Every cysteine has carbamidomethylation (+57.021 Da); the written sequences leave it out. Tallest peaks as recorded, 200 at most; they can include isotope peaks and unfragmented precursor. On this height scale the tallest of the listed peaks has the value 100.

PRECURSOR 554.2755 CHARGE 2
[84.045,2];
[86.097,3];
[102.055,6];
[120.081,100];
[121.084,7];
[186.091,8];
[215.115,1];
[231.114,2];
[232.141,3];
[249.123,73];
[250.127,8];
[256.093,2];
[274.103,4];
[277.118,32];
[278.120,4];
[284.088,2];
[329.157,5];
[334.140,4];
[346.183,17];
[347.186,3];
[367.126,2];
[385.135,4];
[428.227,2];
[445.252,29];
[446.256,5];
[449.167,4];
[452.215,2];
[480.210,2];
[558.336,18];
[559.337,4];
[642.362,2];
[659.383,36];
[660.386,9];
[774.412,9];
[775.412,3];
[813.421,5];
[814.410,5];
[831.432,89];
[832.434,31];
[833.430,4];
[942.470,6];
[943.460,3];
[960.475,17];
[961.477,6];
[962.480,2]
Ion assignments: 558.336 y(5); 831.432 y(8); 960.475 y(9); 277.118 b(2); 813.421 y(8)-H2O; 814.410 y(8)-NH3; 942.470 y(9)-H2O; 943.460 y(9)-NH3; 249.123 a(2); 256.093 internal DTG-H2O; 274.103 internal DTG; 84.045 imm(E-H2O); 102.055 imm(E); 120.081 imm(F); 121.084 imm(F) M+1; 250.127 a(2) M+1; 278.120 b(2) M+1; 559.337 y(5) M+1; 832.434 y(8) M+1; 833.430 y(8) M+2; 961.477 y(9) M+1; 962.480 y(9) M+2
Proposed sequence: FEDTGGPTRK
Confidence in the match: more likely than not
Competing matches: FEDGTGPTRK - less likely
Neutral mass: 1106.536 Da

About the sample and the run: The sample was taken from Homo sapiens. Sample details: strain: MiaPaCa-2; material: cell lysate immunoprecipitate; treatment: control (complete DMEM); time: 24 h; extract: anti-GFP immunoprecipitation (GFP-Trap). Protease used: trypsin. How were the spectra acquired? On Q Exactive Plus, using HCD.